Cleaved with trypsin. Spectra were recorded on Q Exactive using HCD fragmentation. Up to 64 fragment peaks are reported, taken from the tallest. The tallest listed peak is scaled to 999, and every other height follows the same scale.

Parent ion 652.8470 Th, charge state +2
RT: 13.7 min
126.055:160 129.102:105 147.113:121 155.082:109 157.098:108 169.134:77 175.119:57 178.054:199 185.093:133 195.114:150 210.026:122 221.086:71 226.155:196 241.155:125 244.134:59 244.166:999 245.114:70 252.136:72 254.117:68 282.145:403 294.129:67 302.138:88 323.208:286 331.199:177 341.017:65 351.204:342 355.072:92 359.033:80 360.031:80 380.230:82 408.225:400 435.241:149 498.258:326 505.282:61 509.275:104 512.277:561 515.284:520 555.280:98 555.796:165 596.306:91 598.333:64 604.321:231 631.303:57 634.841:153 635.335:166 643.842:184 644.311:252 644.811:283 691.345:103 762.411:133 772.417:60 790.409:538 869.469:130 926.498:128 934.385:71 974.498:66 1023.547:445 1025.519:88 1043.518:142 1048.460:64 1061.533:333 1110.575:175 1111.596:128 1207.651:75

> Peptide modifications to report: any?
No, nothing to report.

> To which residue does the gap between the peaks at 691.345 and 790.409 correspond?
A gap of 99.064 fits valine (V), residue mass 99.068.

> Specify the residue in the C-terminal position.
Lysine, written K.

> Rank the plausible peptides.
PPSPGPSAVPSSPK
Estimated confidence: 99%
Alternatives: none found

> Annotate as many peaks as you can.
244.166 y2+, 512.277 y11++, 790.409 b9+, 515.284 y5+, 1023.547 y11+, 282.145 b3+, 1061.533 b12+, 498.258 y5-NH3+, 604.321 y13++, 226.155 y2-H2O+, 643.842 precursor-H2O++, 331.199 y3+, 1110.575 y12+, 555.796 y12++, 195.114 b2+, 435.241 y9++, 1043.518 b12-H2O+, 185.093 int(PS), 869.469 y9+, 926.498 y10+, 147.113 y1+, 155.082 int(PG), 157.098 int(PS-CO), 129.102 y1-H2O+, 509.275 int(PGPSAV), 691.345 b8+, 1207.651 y13+, 252.136 int(PGP), 974.498 b11+, 772.417 y8+

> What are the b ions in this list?
b2, b3, b8, b9, b11 and b12.